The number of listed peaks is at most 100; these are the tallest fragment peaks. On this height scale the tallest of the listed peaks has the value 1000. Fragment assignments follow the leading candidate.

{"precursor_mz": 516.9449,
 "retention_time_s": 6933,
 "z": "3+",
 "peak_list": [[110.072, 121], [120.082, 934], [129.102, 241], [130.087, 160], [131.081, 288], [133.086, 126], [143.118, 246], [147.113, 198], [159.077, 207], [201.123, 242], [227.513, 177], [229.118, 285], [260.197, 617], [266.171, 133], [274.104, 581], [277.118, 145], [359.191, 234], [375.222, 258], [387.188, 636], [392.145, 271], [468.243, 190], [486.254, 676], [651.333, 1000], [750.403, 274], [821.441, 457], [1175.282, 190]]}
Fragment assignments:
* 147.113 = y1 +K
* 260.197 = y2 +L
* 375.222 = y3 +D
* 651.333 = y5 +FE
* 750.403 = y6 +V
* 821.441 = y7 +A
* 159.077 = b2 +SA
* 274.104 = b3 +D
* 387.188 = b4 +L
* 486.254 = b5 +V
* 129.102 = y1-H2O
* 130.087 = y1-NH3
* 468.243 = b5-H2O
* 131.081 = a2
* 359.191 = a4
* 201.123 = int(DL-CO)
* 229.118 = int(DL)
* 277.118 = int(FE)
* 392.145 = int(FED)
* 120.082 = Imm-F
First choice: SADLVIEAVFEDLK
Confidence: 99%
Mods: none
Mass error: +3.0 ppm
Share of listed intensity explained: 89%
Cleavages seen: 10 of 13
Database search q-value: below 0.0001
Precursor neutral mass: 1547.813 Da

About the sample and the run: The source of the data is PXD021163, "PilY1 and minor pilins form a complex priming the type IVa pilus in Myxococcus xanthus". The biological material was derived from Myxococcus xanthus DK 1622. Conditions of this sample: strain: DK1622 derivative. Protease used: trypsin. Instrument: Q Exactive.